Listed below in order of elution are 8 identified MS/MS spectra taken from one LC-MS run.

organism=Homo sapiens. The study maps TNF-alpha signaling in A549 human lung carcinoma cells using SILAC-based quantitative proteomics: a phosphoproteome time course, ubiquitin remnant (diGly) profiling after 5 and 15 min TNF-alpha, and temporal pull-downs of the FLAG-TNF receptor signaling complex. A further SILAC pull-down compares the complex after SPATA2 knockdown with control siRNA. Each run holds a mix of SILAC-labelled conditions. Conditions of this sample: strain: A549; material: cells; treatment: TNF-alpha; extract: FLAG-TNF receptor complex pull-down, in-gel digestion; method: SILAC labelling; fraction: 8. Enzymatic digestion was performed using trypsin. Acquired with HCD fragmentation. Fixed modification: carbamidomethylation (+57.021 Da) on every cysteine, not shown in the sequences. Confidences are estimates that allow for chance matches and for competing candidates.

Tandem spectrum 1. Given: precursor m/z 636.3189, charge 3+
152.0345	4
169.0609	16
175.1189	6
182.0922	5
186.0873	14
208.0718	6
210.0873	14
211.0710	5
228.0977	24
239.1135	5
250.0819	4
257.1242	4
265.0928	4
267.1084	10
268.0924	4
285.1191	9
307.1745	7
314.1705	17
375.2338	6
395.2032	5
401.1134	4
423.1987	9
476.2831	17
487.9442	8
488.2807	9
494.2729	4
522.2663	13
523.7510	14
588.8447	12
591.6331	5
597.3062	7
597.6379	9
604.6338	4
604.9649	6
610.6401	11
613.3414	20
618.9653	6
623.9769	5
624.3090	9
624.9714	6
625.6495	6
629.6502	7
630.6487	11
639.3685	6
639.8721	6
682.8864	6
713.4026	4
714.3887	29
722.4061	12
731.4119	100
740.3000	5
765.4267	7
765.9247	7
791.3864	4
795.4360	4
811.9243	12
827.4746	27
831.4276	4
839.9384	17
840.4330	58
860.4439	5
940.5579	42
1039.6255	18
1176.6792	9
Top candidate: [Carbamyl]-GQGCPSTHVLLTHTISR
Estimated probability: 90%
Competing matches: n/a
Elemental formula: C79H131N27O26S | Share of listed intensity explained: 52% | Source protein: Tumor necrosis factor (TNF, P01375) | Residues: 142-158 | Precursor neutral mass: 1905.935 Da | Order not shown by the fragments: G1-Q2, G3-C4, I15-S16
Identified fragments: 731.4119 y13^2, 940.5579 y8, 714.3887 y6, 827.4746 y7, 613.3414 y5, 1039.6255 y9, 476.2831 y4, 839.9384 y15^2, 186.0873 internal QG, 522.2663 internal PSTHV, 722.4061 y13-18^2, 588.8447 y10^2, 630.6487 p-17^3, 423.1987 internal PSTH, 1176.6792 y10, 307.1745 y5^2, 682.8864 y12^2, 375.2338 y3, 175.1189 y1, 639.8721 y11^2 iso1, 639.3685 y11^2, 239.1135 internal TH, 831.4276 y15-17^2

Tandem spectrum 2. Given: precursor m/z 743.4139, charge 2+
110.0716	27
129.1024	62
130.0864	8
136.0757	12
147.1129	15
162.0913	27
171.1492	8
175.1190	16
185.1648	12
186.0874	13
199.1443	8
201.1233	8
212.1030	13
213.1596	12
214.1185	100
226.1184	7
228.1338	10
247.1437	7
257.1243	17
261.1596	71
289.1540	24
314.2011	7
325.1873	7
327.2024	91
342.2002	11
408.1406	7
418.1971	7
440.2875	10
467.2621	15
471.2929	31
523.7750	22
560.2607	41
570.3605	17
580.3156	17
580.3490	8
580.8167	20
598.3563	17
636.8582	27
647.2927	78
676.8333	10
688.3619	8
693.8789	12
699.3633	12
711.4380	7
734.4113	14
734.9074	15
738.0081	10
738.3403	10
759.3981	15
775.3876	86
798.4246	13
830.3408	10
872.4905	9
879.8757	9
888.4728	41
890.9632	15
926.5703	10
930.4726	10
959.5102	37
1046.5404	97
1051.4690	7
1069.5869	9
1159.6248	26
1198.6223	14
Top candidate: VNLLSAIKSPCQR
Estimated probability: 99%
Competing matches: n/a
Elemental formula: C63H112N20O19S | Share of listed intensity explained: 58% | Source protein: Tumor necrosis factor (TNF, P01375) | Residues: 167-179 | Precursor neutral mass: 1484.813 Da | Order not shown by the fragments: P10-Q12
Identified fragments: 214.1185 b2, 1046.5404 y9, 327.2024 b3, 775.3876 y6, 647.2927 y5, 560.2607 y4, 888.4728 y7, 959.5102 y8, 636.8582 y11^2, 1159.6248 y10, 523.7750 y9^2, 580.8167 y10^2 iso1, 570.3605 a6, 580.3156 y10^2, 598.3563 b6, 175.1190 y1, 734.9074 p-17^2, 734.4113 p-18^2, 693.8789 y12^2, 926.5703 b9, 440.2875 b4, 228.1338 internal NL, 580.3490 b6-18, 201.1233 internal LS, 711.4380 b7

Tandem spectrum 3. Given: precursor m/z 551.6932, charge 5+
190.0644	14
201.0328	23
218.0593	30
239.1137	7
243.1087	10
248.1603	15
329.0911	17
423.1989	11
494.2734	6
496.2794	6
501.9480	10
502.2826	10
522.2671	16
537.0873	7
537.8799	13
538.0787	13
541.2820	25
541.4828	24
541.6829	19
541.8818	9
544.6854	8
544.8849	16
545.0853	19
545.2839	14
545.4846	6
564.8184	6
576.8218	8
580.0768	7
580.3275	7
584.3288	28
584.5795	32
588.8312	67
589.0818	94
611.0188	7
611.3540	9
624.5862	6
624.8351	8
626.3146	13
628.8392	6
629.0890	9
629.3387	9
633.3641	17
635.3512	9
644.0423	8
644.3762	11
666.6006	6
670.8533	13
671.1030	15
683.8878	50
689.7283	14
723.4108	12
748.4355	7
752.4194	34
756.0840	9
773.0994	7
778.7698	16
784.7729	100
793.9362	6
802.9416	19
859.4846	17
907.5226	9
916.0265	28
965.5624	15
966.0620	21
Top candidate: GQGCPSTHVLLTHTISRIAVSYQTK
Estimated probability: 99%
Competing matches: n/a
Elemental formula: C119H196N36O37S | Share of listed intensity explained: 43% | Source protein: Tumor necrosis factor (TNF, P01375) | Residues: 142-166 | Precursor neutral mass: 2753.430 Da | Order not shown by the fragments: G1-G3, P5-S6, S16-V20, S21-Q23, T24-K25
Identified fragments: 784.7729 y21^3, 683.8878 y12^2, 752.4194 y13^2, 916.0265 y16^2, 966.0620 y17^2 iso1, 802.9416 y14^2, 633.3641 y11^2, 859.4846 y15^2, 522.2671 internal PSTHV, 965.5624 y17^2, 248.1603 y2, 689.7283 y18^3, 626.3146 y5, 723.4108 y19^3, 423.1989 internal PSTH, 644.3762 y17^3 iso1, 502.2826 y13^3 iso1, 243.1087 b3, 501.9480 y13^3, 611.3540 y16^3 iso1, 635.3512 internal PSTHVL, 644.0423 y17^3, 576.8218 y10^2, 611.0188 y16^3, 793.9362 y14-18^2

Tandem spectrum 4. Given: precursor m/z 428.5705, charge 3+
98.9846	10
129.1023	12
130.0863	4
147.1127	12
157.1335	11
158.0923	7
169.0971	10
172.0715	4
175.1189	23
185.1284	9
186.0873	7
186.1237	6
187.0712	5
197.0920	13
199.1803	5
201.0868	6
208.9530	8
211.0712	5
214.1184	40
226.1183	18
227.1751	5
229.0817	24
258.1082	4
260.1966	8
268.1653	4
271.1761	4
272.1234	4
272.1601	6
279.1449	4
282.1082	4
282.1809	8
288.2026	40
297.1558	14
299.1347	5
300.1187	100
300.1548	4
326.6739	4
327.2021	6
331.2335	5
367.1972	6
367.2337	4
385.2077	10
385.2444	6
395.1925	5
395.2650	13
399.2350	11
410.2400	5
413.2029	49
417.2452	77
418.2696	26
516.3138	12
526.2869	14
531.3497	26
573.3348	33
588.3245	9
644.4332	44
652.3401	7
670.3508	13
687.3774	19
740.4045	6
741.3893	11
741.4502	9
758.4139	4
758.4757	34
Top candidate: [Carbamyl]-ANALLANGVELR
Estimated probability: 90%
Competing matches: n/a
Elemental formula: C54H94N18O18 | Share of listed intensity explained: 28% | Source protein: Tumor necrosis factor (TNF, P01375) | Residues: 109-120 | Precursor neutral mass: 1282.690 Da | Order not shown by the fragments: A1-L5
Identified fragments: 417.2452 y3, 288.2026 y2, 573.3348 y5, 175.1189 y1, 687.3774 y6, 670.3508 y6-17, 516.3138 y4, 741.3893 y7-17, 399.2350 y3-18, 158.0923 y1-17, 740.4045 y7-18, 271.1761 y2-17, 758.4139 y7

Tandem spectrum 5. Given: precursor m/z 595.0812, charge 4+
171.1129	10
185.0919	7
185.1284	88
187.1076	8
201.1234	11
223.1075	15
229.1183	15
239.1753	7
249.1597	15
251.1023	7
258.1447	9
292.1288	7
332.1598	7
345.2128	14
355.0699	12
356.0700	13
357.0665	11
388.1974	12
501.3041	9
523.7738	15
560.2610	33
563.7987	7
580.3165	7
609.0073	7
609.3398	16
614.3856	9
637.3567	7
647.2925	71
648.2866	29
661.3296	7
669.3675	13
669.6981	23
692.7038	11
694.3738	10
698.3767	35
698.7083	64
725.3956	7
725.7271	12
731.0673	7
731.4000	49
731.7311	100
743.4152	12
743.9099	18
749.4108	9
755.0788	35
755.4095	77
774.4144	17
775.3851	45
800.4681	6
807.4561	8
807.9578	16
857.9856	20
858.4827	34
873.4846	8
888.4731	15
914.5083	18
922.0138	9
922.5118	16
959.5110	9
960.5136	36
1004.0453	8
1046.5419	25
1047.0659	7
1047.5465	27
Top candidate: IAVSYQTKVN[Deamidated]LLSAIKSPCQR
Estimated probability: 90%
Competing matches: IAVSYQTKVNLLSAIKSPCQR via the M+1 peak (prob. 10%)
The 1 Da shift has two readings: isotope or deamidation.
Elemental formula: C104H177N29O32S | Share of listed intensity explained: 63% | Source protein: Tumor necrosis factor (TNF, P01375) | Residues: 159-179 | Precursor neutral mass: 2376.296 Da | Order not shown by the fragments: N10-L11, P18-R21
Identified fragments for the leading candidate: 731.7311 y19^3, 185.1284 b2, 755.4095 y20^3, 647.2925 y5, 698.7083 y18^3, 775.3851 y6, 858.4827 y15^2, 560.2610 y4, 1047.5465 y18^2, 1046.5419 y9, 669.6981 y17^3, 743.9099 y13^2, 807.9578 y14^2, 922.5118 y16^2, 229.1183 internal N[Deamidated]L, 523.7738 y9^2, 223.1075 internal SY-28, 888.4731 y7, 388.1974 y6^2, 201.1234 internal LS, 171.1129 internal AV, 694.3738 y12^2, 959.5110 y8, 258.1447 internal AVS, 873.4846 b8-18, 187.1076 internal VS, 1004.0453 y17^2, 292.1288 internal YQ, 251.1023 internal SY, 185.0919 internal SP, 580.3165 y10^2

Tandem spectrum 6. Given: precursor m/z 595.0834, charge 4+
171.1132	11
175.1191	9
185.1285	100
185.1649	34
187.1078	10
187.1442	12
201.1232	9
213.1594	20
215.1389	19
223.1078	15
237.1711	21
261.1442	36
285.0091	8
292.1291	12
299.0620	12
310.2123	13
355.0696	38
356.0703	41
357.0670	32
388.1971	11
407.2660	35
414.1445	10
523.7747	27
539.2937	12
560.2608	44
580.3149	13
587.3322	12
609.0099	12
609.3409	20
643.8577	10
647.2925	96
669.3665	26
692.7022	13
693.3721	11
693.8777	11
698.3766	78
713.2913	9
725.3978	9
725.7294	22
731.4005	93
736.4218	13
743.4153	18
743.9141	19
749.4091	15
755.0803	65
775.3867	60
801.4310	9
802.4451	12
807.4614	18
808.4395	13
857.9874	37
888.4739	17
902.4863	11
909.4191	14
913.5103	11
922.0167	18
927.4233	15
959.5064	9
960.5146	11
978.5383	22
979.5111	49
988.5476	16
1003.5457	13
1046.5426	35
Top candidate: IAVSYQTKVNLLSAIKSPCQR via the M+1 peak
Estimated probability: 90%
Competing matches: n/a
Elemental formula: C104H178N30O31S | Share of listed intensity explained: 57% | Source protein: Tumor necrosis factor (TNF, P01375) | Residues: 159-179 | Precursor neutral mass: 2376.304 Da (M+1 peak) | Order not shown by the fragments: N10-L11, P18-Q20
Identified fragments: 185.1285 b2, 647.2925 y5, 731.4005 y19^3, 698.3766 y18^3, 755.0803 y20^3, 775.3867 y6, 560.2608 y4, 857.9874 y15^2, 1046.5426 y9, 523.7747 y9^2, 669.3665 y17^3, 743.9141 y13^2 iso1, 922.0167 y16^2, 807.4614 y14^2, 743.4153 y13^2, 888.4739 y7, 580.3149 y10^2, 1003.5457 y17^2, 292.1291 internal YQ, 693.8777 y12^2, 388.1971 y6^2, 913.5103 y16-17^2, 171.1132 internal AV, 960.5146 y8 iso1, 187.1078 internal VS, 175.1191 y1, 959.5064 y8, 201.1232 internal LS

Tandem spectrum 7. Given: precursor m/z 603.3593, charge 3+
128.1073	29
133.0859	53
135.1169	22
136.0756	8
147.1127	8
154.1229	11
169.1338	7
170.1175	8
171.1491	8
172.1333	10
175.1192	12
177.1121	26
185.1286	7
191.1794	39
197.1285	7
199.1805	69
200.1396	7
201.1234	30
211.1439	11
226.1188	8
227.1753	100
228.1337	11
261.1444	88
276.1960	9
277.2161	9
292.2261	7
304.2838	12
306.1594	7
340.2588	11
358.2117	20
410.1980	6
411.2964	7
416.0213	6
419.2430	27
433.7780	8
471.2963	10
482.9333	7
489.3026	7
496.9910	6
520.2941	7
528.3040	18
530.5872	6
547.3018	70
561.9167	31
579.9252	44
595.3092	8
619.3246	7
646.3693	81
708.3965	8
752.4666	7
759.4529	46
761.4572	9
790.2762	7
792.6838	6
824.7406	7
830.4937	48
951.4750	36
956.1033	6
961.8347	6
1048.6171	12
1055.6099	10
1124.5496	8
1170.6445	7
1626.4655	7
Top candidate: LIILANGGPQALVQIMR via the M+1 peak
Estimated probability: 90%
Competing matches: n/a
Elemental formula: C81H143N23O21S | Share of listed intensity explained: 45% | Source protein: Junction plakoglobin (JUP, P14923) | Residues: 304-320 | Precursor neutral mass: 1807.056 Da (M+1 peak) | Order not shown by the fragments: L4-G8, P9-Q10
Identified fragments: 227.1753 b2, 646.3693 y5, 547.3018 y4, 199.1805 a2, 830.4937 y7, 759.4529 y6, 419.2430 y3, 528.3040 y9^2, 1048.6171 b11, 175.1192 y1, 340.2588 b3, 228.1337 internal VQ, 1055.6099 y9, 226.1188 internal PQ, 200.1396 internal VQ-28, 306.1594 y2, 185.1286 internal LA, 411.2964 internal IILA, 752.4666 b8

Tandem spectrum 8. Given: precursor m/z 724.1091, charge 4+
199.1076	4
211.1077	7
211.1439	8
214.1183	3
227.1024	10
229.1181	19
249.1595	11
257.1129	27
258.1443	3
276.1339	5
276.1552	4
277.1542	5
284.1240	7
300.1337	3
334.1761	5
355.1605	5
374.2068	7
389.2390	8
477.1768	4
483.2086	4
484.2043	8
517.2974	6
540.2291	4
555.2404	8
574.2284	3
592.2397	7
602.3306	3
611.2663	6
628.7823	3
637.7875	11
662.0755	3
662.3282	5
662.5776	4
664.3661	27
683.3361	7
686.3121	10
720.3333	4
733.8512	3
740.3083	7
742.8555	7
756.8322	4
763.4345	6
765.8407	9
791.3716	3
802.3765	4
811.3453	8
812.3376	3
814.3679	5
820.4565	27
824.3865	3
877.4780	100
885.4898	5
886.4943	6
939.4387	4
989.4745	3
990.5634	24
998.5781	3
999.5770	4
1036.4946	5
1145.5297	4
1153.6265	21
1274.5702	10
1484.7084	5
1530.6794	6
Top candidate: [Acetyl]-ETPEGAEAKPWYEPIYLGGVFQLEK
Estimated probability: 90%
Competing matches: n/a
Elemental formula: C136H197N29O41 | Share of listed intensity explained: 60% | Source protein: Tumor necrosis factor (TNF, P01375) | Residues: 180-204 | Precursor neutral mass: 2892.407 Da | Order not shown by the fragments: E1-E13, E24-K25
Identified fragments: 877.4780 y8, 820.4565 y7, 664.3661 y5, 990.5634 y9, 1153.6265 y10, 249.1595 internal IY-28, 227.1024 internal PE, 765.8407 b13^2, 211.1439 internal PI, 555.2404 internal PEGAEA, 484.2043 internal PEGAE, 389.2390 y3, 284.1240 internal PEG, 374.2068 internal PIY, 1530.6794 b13, 763.4345 y6, 517.2974 y4, 355.1605 internal PEGA, 334.1761 internal YLG, 276.1339 internal FQ, 814.3679 b14^2, 277.1542 internal IY, 276.1552 y2, 199.1076 internal TP, 756.8322 b13-18^2, 258.1443 y2-18, 214.1183 internal GGV